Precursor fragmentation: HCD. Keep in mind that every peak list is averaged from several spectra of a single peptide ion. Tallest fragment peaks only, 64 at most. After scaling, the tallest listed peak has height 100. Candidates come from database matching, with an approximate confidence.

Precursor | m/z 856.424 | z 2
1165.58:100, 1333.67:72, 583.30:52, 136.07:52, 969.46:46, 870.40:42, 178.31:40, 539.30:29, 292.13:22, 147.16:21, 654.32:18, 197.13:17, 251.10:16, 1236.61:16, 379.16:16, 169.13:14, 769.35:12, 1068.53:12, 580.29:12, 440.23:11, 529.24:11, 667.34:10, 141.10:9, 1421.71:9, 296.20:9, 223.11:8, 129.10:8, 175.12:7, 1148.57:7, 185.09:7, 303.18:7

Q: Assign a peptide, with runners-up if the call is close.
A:
- GAYSPAPVVTDDVHQR | 99%

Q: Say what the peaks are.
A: Imm-Y = 136.07, internal-PV-CO = 169.13, y1 = 175.12, internal-SP = 185.09, internal-PV = 197.13, internal-YS-CO = 223.11, internal-YS = 251.10, b3 = 292.13, internal-PVV = 296.20, y2 = 303.18, b4 = 379.16, y3 = 440.23, b6-H2O = 529.24, y4 = 539.30, y10++ = 583.30, y5 = 654.32, y12++ = 667.34, y6 = 769.35, y7 = 870.40, y8 = 969.46, y9 = 1068.53, y10-NH3 = 1148.57, y10 = 1165.58, y11 = 1236.61, y12 = 1333.67